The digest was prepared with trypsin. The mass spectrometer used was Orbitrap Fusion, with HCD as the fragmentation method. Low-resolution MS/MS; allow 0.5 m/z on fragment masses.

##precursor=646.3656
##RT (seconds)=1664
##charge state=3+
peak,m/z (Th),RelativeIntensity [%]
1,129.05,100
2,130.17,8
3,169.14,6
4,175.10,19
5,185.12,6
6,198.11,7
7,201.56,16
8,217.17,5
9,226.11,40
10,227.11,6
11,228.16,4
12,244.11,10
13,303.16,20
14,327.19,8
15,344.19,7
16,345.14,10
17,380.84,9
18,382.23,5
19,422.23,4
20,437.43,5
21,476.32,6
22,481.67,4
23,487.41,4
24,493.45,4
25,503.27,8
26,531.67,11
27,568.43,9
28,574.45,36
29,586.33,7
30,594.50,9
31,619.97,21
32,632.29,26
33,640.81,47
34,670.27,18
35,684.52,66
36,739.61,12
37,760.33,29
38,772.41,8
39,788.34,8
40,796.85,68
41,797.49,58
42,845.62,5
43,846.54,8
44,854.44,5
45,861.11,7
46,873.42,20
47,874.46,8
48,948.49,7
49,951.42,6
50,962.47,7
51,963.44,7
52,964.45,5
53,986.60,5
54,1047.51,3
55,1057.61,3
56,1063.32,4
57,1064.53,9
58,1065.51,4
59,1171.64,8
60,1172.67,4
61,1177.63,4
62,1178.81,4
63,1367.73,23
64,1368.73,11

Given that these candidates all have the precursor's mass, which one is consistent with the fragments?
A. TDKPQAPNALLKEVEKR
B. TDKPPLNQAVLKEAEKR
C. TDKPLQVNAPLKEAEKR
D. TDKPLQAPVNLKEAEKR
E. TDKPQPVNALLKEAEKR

Option E. b and y ions matched: 10 for A, 17 for B, 14 for C, 14 for D and 23 for E.

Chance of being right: 99%
Fragment assignments:
175.10 y1
303.16 y2
327.19 b3-H2O
345.14 b3
380.84 y6^2
437.43 y7^2
476.32 b9^2
503.27 y4
531.67 y14^3
574.45 y15^3
586.33 y10^2
632.29 y5
684.52 y12^2
739.61 y13-H2O^2
760.33 y6
796.85 y14^2
861.11 y15^2
873.42 y7
874.46 y7+i
951.42 b9
986.60 y8
1047.51 b10-NH3
1057.61 y9
1064.53 b10
1065.51 b10+i
1171.64 y10
1172.67 y10+i
1177.63 b11
1178.81 b11+i
1367.73 y12
1368.73 y12+i